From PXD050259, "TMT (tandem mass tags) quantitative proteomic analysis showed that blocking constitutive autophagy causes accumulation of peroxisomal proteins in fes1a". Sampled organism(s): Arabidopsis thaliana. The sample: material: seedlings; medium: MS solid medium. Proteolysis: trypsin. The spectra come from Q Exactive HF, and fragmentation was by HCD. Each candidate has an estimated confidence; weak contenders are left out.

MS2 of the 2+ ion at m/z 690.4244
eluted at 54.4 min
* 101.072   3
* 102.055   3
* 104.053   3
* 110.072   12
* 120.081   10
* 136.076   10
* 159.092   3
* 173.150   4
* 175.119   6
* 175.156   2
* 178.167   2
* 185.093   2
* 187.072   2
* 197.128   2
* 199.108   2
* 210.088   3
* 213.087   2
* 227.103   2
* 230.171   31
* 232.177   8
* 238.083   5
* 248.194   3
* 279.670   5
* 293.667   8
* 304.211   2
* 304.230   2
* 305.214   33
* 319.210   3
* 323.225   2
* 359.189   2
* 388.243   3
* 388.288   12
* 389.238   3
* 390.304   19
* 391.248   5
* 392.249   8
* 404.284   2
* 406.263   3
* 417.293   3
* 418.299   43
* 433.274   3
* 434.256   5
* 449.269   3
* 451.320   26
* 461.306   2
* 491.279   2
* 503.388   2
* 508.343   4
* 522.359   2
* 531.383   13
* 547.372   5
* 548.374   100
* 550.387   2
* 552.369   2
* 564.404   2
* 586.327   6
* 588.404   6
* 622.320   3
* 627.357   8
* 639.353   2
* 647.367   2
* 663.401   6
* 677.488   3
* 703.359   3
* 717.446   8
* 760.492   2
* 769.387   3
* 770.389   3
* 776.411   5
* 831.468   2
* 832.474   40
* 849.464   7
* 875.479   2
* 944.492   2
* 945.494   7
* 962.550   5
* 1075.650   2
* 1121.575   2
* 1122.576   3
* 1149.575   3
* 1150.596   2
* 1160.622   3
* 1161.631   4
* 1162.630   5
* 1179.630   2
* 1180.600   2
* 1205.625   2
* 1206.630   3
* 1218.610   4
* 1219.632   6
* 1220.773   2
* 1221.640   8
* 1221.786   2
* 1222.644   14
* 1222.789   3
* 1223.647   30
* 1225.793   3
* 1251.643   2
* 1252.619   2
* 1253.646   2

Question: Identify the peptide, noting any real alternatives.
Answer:
#1 (tmtpro)-LLGEDPK(tmtpro) (confidence 99%)

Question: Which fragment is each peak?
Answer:
  102.055 immonium E
  185.093 internal DP-CO
  187.072 internal GE
  213.087 internal DP
  305.214 cleaved tag
  390.304 a1
  418.299 b1
  451.320 y1
  503.388 a2
  531.383 b2
  548.374 y2
  588.404 b3
  663.401 y3
  717.446 b4
  832.474 b5
  849.464 y5
  962.550 y6

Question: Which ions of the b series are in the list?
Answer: b1, b2, b3, b4 and b5.

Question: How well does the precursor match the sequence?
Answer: Theoretical m/z = 690.4231, thus error = +1.8 ppm.